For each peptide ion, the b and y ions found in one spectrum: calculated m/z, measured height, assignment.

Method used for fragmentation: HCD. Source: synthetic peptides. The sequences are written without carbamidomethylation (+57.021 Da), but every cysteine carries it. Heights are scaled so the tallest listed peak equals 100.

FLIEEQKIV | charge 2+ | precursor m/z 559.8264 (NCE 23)
118.086  10 [y1] | 231.170  14 [y2] | 261.160  85 [b2] | 359.265  10 [y3] | 374.244  15 [b3] | 429.750  26 [y7 2+] | 444.745  8 [b7 2+] | 486.292  3 [y8 2+] | 501.287  13 [b8 2+] | 503.286  9 [b4] |
616.366  19 [y5] | 632.329  3 [b5] | 745.409  58 [y6] | 760.388  9 [b6] | 858.493  100 [y7] | 888.483  24 [b7] | 971.577  8 [y8] | 1001.567  16 [b8]

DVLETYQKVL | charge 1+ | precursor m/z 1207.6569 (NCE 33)
215.103  76 [b2] | 231.170  6 [y2] | 328.187  100 [b3] | 359.265  57 [y3] | 457.229  90 [b4] | 487.324  28 [y4] | 558.277  100 [b5] | 721.340  30 [b6] | 751.435  16 [y6] | 849.399  18 [b7] |
880.477  8 [y7] | 977.494  9 [b8] | 993.562  6 [y8] | 1076.562  93 [b9] | 1092.630  2 [y9]

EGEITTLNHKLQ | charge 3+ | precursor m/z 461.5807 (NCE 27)
147.076  9 [y1] | 187.071  3 [b2] | 260.160  3 [y2] | 263.161  1 [y4 2+] | 316.114  1 [b3] | 320.182  4 [y5 2+] | 376.724  11 [y6 2+] | 388.255  3 [y3] | 427.248  29 [y7 2+] | 477.772  100 [y8 2+] |
525.314  7 [y4] | 534.314  22 [y9 2+] | 598.835  4 [y10 2+] | 618.833  1 [b11 2+] | 627.346  4 [y11 2+] | 639.357  6 [y5] | 752.441  3 [y6] | 853.489  2 [y7] | 954.537  1 [y8]

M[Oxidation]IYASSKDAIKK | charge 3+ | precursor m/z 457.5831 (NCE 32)
147.113  100 [y1] | 261.127  18 [b2] | 275.208  60 [y2] | 287.682  9 [y5 2+] | 351.729  6 [y6 2+] | 388.292  13 [y3] | 395.245  13 [y7 2+] | 424.190  12 [b3] | 438.761  50 [y8 2+] | 459.329  31 [y4] |
474.280  63 [y9 2+] | 555.811  72 [y10 2+] | 574.356  72 [y5] | 612.353  12 [y11 2+] | 702.451  14 [y6] | 789.483  18 [y7] | 876.515  46 [y8] | 947.552  21 [y9]

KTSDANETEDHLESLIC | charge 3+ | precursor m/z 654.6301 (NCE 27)
179.048  100 [y1] | 230.150  1 [b2] | 292.133  16 [y2] | 405.217  1 [y3] | 432.209  2 [b4] | 492.249  1 [y4] | 503.246  1 [b5] | 614.757  5 [b11 2+] | 671.299  7 [b12 2+] | 735.821  16 [b13 2+] |
746.332  1 [b7] | 765.841  1 [y13 2+] | 779.337  35 [b14 2+] | 835.879  50 [b15 2+] | 892.421  41 [b16 2+] | 1091.449  1 [b10] | 1228.508  1 [b11]

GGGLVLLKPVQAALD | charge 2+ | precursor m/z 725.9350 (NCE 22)
134.045  1 [y1] | 172.072  1 [b3] | 247.129  38 [y2] | 285.156  16 [b4] | 318.166  9 [y3] | 384.224  30 [b5] | 389.203  7 [y4] | 497.308  26 [b6] | 517.262  5 [y5] | 531.837  6 [b11 2+] |
567.356  45 [b12 2+] | 583.861  1 [y11 2+] | 602.874  100 [b13 2+] | 610.392  40 [b7] | 659.416  28 [b14 2+] | 713.383  13 [y7] | 738.487  6 [b8] | 841.478  17 [y8] | 934.608  9 [b10] | 954.562  14 [y9] |
1062.667  7 [b11] | 1067.646  16 [y10] | 1133.704  10 [b12] | 1166.714  6 [y11] | 1204.741  26 [b13]